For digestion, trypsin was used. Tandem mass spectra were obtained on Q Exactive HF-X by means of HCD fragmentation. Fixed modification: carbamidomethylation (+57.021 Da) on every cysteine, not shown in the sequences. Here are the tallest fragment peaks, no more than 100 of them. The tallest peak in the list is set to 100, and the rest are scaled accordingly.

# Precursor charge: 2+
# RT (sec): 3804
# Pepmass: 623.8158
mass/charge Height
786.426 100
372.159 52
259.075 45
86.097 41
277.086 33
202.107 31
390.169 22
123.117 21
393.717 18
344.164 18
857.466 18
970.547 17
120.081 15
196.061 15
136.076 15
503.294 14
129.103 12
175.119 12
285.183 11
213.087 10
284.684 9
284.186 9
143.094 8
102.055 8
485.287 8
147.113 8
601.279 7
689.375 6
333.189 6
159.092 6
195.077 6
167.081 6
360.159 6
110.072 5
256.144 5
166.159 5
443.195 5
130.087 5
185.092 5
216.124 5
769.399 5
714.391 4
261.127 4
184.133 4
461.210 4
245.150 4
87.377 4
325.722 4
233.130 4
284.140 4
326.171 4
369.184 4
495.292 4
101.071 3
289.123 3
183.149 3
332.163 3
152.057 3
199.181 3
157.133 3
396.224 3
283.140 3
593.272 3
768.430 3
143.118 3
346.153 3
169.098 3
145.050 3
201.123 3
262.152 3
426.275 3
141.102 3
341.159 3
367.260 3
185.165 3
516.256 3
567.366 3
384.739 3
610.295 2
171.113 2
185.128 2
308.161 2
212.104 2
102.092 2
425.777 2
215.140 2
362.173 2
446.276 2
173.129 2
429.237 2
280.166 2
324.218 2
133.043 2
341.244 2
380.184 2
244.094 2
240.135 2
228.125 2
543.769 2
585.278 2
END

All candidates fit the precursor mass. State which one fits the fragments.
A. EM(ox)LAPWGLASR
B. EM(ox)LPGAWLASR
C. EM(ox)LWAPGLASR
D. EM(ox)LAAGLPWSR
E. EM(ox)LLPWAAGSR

It's A: EM(ox)LAPWGLASR. b and y ions that find a matching peak: 14 for A, 9 for B, 10 for C, 10 for D and 7 for E.

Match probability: 0.99
Explained peaks: 86.10 [immonium L/I] | 102.06 [a1] | 141.10 [int. AP-CO] | 143.12 [int. GL-CO] | 157.13 [int. LA-CO] | 159.09 [immonium W] | 169.10 [int. AP] | 171.11 [int. GL] | 175.12 [y1] | 185.13 [int. LA] | 213.09 [b2-CH4SO] | 256.14 [int. PW-CO] | 259.08 [b2-H2O] | 261.13 [int. M(ox)L] | 262.15 [y2] | 277.09 [b2] | 284.14 [int. PW] | 326.17 [b3-CH4SO] | 332.16 [int. M(ox)LA] | 333.19 [y3] | 341.16 [int. PWG] | 362.17 [a3] | 372.16 [b3-H2O] | 390.17 [b3] | 393.72 [y7^2] | 429.24 [y8^2] | 443.20 [b4-H2O] | 446.28 [y4] | 461.21 [b4] | 485.29 [y5-H2O] | 503.29 [y5] | 689.38 [y6] | 769.40 [y7-NH3] | 786.43 [y7] | 857.47 [y8] | 970.55 [y9]